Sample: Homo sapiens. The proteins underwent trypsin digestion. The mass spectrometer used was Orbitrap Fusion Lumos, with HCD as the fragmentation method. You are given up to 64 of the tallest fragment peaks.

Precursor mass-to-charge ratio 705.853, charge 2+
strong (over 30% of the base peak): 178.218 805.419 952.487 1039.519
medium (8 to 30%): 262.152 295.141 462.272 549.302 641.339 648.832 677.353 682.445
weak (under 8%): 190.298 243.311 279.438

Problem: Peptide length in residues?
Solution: 11 residues.

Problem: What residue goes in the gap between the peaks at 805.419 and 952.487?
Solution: The gap is 147.068, which matches phenylalanine (F), residue mass 147.068.

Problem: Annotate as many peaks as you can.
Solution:
m/z 262.15: y2
m/z 462.27: y4
m/z 549.30: y5
m/z 677.35: y6
m/z 805.42: y7
m/z 952.49: y8
m/z 1039.52: y9
m/z 641.34: y10++

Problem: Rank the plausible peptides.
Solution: (+42.01)-SK(+114.04)SFQQSSLSR - 99%

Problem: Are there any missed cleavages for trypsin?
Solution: Missed sites: 0.

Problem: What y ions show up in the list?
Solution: y2, y4, y5, y6, y7, y8, y9 and y10.

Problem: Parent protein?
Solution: Matrin-3 (MATR3, P43243), residues 2 to 12.

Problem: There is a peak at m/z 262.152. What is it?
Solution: The ion y2 gives the peak at m/z 262.152; it corresponds to the last 2 residues (SR), charge 1+.